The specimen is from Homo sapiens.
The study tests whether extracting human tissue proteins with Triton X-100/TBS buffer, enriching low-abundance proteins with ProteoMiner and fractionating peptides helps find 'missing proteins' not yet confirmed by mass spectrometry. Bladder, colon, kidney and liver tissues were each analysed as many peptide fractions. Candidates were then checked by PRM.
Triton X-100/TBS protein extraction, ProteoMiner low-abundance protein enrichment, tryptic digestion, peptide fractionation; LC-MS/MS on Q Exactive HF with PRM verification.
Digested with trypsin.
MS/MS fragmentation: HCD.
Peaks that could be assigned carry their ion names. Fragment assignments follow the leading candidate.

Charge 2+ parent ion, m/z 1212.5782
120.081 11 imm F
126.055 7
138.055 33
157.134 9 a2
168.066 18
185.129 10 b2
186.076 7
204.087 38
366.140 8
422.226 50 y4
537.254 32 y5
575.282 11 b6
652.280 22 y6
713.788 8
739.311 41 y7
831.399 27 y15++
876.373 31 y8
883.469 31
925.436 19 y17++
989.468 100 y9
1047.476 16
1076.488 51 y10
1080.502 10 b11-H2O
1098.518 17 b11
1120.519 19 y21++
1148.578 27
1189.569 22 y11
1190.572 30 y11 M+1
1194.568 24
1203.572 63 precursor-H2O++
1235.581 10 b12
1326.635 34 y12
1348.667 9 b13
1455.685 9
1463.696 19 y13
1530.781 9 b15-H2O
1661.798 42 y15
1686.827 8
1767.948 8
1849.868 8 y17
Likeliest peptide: AIFDGASTPTHHLSLHSDDSSTK
Confidence: 99%
Runners-up: none in contention
Modified residues: none
Chemical formula: C103H158N30O38
From protein: Cerebral cavernous malformations 2 protein (CCM2, Q9BSQ5)
Residues: 232-254
Measured neutral mass: 2423.142 Da
Order not fixed by the main ion series: A1-I2, F3-A6, S7-T8, P9-T10, S20-K23